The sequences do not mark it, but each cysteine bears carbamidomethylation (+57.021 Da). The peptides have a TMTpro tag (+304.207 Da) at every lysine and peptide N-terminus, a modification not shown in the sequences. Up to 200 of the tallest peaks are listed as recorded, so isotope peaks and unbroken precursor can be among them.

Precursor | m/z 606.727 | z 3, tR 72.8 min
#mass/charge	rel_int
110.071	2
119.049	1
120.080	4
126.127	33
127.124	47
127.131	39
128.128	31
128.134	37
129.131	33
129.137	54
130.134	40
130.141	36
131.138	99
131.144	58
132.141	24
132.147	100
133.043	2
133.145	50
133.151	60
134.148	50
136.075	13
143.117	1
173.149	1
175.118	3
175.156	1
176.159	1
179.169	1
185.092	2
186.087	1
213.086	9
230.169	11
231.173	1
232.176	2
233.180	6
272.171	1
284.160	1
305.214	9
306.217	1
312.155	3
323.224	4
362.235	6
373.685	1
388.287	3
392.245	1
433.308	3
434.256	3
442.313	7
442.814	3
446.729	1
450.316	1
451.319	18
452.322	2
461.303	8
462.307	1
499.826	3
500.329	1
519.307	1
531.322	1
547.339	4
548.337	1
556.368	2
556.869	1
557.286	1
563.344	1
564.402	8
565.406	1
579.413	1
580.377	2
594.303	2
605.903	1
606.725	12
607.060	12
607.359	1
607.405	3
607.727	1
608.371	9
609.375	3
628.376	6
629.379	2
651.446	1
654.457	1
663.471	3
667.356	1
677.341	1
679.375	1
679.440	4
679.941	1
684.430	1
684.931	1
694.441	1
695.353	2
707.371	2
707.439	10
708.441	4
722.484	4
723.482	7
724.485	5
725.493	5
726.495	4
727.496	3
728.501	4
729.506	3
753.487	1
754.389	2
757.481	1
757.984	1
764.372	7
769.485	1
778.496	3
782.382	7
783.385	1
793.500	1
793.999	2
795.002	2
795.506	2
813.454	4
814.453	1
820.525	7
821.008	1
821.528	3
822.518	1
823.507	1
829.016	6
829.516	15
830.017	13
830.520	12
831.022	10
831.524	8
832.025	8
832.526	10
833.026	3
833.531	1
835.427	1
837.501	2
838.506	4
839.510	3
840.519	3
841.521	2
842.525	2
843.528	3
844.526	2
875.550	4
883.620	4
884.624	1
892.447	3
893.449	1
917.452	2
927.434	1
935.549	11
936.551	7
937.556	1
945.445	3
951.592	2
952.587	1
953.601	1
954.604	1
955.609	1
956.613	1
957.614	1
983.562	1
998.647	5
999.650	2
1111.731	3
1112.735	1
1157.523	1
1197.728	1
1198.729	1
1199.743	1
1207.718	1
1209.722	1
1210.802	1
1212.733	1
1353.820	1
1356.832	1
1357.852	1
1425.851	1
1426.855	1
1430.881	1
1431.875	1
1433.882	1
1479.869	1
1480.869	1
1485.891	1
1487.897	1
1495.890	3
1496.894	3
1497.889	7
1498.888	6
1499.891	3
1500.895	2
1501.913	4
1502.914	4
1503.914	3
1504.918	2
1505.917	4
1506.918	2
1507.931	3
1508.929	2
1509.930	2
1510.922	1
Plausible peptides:
  GVFVLN(+0.98)KK | very high, 99%
Theoretical neutral mass: 1817.1596 Da
Share of listed intensity explained: 71%
Stretches of unproven order: none
Assigned peaks: 132.147 is tag reporter, 131.138 is tag reporter, 133.151 is tag reporter, 131.144 is tag reporter, 129.137 is tag reporter, 134.148 is tag reporter, 133.145 is tag reporter, 127.124 is tag reporter, 130.134 is tag reporter, 127.131 is tag reporter, 128.134 is tag reporter, 130.141 is tag reporter, 129.131 is tag reporter, 126.127 is tag reporter, 128.128 is tag reporter, 132.141 is tag reporter, 451.319 is y1, 607.060 is precursor^3 isotope, 606.725 is precursor^3, 935.549 is b6, 707.439 is b4, 608.371 is b3, 305.214 is cleaved tag, 461.303 is b2, 442.313 is y2^2, 936.551 is b6 isotope, 820.525 is b5, 362.235 is b1, 998.647 is y3, 883.620 is y2, 679.440 is y6^2, 120.080 is immonium F, 708.441 is b4 isotope, 499.826 is y3^2, 433.308 is a2, 609.375 is b3 isotope, 821.528 is b5 isotope, 1111.731 is y4, 442.814 is y2^2 isotope, 452.322 is y1 isotope, 999.650 is y3 isotope, 580.377 is a3, 556.368 is y4^2, 1112.735 is y4 isotope, 500.329 is y3^2 isotope, 884.624 is y2 isotope, 306.217 is cleaved tag isotope, 679.941 is y6^2 isotope, 462.307 is b2 isotope, 937.556 is b6 2nd isotope, 684.430 is b7^2, 684.931 is b7^2 isotope, 1210.802 is y5, 556.869 is y4^2 isotope

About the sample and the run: The sample is from Homo sapiens. The protease here was trypsin. Instrument used: Orbitrap Exploris 480. Fragmentation used: HCD.